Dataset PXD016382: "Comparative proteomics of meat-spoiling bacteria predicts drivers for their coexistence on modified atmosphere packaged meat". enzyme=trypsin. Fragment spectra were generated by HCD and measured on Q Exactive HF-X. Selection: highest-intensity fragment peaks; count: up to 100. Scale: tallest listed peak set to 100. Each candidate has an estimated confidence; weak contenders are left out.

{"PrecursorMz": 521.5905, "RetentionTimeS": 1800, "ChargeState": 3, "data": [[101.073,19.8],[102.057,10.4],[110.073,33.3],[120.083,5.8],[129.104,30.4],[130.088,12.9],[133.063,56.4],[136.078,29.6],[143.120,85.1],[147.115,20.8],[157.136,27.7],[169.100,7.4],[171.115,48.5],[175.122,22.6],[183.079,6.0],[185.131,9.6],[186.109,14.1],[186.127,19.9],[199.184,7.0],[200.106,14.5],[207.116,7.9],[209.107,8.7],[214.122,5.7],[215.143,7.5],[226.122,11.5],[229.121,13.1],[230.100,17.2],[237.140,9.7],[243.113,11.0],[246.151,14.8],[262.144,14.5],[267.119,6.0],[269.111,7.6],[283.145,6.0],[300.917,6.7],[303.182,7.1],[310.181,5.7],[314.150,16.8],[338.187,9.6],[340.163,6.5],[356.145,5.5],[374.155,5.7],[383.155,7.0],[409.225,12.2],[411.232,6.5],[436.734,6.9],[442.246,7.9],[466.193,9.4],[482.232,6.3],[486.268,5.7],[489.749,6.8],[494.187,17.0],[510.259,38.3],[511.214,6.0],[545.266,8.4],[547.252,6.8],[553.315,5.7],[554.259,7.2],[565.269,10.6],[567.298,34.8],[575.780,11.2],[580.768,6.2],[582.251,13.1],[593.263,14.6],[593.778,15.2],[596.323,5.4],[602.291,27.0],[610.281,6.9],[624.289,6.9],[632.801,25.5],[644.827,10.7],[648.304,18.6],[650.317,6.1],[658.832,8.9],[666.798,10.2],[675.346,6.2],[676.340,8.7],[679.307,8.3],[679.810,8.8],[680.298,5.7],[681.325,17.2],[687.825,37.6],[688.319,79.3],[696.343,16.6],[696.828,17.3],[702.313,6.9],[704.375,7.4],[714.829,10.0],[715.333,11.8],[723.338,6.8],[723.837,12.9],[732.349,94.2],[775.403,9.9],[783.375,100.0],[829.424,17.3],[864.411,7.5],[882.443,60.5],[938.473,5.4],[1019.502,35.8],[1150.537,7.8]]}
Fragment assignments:
| m/z | ion |
|---|---|
| 175.122 | y1 +R |
| 338.187 | y2 +Y |
| 409.225 | y3 +A |
| 567.298 | y5 +GT |
| 696.343 | y6 +E |
| 783.375 | y7 +S |
| 882.443 | y8 +V |
| 1019.502 | y9 +H |
| 510.259 | y9^2 |
| 1150.537 | y10 +M |
| 575.780 | y10^2 |
| 632.801 | y11^2 +N |
| 696.828 | y12^2 +Q |
| 732.349 | y13^2 +A |
| 171.115 | b2 +VA |
| 681.325 | b6 |
| 679.307 | y6-NH3 |
| 340.163 | y6-NH3^2 |
| 624.289 | y11-NH3^2 |
| 687.825 | y12-H2O^2 |
| 688.319 | y12-NH3^2 |
| 723.338 | y13-H2O^2 |
| 723.837 | y13-NH3^2 |
| 143.120 | a2 |
| 200.106 | int AQ |
| 237.140 | int HV |
| 243.113 | int QN |
| 269.111 | int MH |
| 314.150 | int AQN |
| 374.155 | int QNM |
| 383.155 | int NMH |
| 511.214 | int QNMH |
| 101.073 | Imm-Q |
| 102.057 | Imm-E |
| 110.073 | Imm-H |
| 136.078 | Imm-Y |
Call: VAQNMHVSEGTAYR - 99%
Mods: none
Formula: C65H103N21O22S
Calculated mass: 1561.7307 Da
Error: +12.1 ppm
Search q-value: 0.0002
Species: Brochothrix thermosphacta
Neutral mass: 1561.750 Da